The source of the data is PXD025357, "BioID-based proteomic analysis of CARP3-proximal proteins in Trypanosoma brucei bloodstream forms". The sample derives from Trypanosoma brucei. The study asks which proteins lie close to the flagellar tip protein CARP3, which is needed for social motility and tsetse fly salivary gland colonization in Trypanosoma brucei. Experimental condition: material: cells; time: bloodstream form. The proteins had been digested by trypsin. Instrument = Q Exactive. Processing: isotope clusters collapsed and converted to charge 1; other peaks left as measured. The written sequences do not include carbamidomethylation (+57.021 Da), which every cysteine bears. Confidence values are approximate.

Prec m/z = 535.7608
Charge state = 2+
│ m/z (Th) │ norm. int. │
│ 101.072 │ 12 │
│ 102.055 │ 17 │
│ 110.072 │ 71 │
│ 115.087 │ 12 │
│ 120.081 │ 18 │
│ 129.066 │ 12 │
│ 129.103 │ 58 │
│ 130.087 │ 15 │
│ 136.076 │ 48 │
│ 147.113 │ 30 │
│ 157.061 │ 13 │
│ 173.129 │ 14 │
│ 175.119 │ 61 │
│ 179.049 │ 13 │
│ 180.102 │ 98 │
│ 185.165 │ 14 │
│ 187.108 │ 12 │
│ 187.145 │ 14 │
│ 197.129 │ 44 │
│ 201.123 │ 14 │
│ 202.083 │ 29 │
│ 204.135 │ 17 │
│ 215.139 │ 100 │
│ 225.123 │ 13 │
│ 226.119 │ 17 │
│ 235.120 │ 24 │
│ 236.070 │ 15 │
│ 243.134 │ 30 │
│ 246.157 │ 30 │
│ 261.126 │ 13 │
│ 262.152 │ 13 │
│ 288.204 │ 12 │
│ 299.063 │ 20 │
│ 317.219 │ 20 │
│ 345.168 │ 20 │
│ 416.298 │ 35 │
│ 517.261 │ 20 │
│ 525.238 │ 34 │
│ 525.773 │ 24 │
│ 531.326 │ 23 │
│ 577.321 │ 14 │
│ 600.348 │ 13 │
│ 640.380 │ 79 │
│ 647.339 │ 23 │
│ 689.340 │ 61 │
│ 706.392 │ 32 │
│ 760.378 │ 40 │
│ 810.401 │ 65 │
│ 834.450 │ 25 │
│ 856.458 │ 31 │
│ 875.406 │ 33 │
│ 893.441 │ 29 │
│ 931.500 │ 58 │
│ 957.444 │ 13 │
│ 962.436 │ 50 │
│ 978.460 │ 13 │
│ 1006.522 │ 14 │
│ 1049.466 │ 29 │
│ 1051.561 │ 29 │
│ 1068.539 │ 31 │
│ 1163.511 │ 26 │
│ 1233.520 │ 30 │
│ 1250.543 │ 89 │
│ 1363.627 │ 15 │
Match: IM[Oxidation]YSQDLGK, probable, 90%
PTMs: oxidation on M2; Molecular formula: C46H75N11O16S; Matched intensity: 21%; Bonds covered: 6 of 8
Identified fragments: {"imm Q": 101.072, "y1-H2O": 129.103, "y1-NH3": 130.087, "imm Y": 136.076, "y1": 147.113, "y2-NH3": 187.108, "b2-CH4SO": 197.129, "y2": 204.135, "b2": 261.126, "y3": 317.219, "y6": 647.339, "y7": 810.401, "y8-CH4SO": 893.441, "y8": 957.444}